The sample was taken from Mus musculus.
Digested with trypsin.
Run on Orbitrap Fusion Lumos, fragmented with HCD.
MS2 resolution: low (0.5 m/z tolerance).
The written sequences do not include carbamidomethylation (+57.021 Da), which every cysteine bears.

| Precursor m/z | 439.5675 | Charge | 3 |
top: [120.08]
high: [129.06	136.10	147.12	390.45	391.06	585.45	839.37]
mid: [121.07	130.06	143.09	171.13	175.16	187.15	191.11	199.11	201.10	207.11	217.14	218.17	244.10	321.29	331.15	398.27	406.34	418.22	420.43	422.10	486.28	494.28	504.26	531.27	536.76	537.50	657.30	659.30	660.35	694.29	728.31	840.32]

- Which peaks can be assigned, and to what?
  imm. F at 120.08; y1-H2O at 129.06; imm. Y at 136.10; y1 at 147.12; y2-NH3 at 201.10; a2 at 217.14; y2 at 218.17; y3 at 331.15; y8(2+) at 486.28; y4 at 494.28; y9(2+) at 536.76; y10(2+) at 585.45; y5 at 657.30; y6 at 728.31

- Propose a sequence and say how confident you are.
  #1 FPTDKAYYIAK	0.99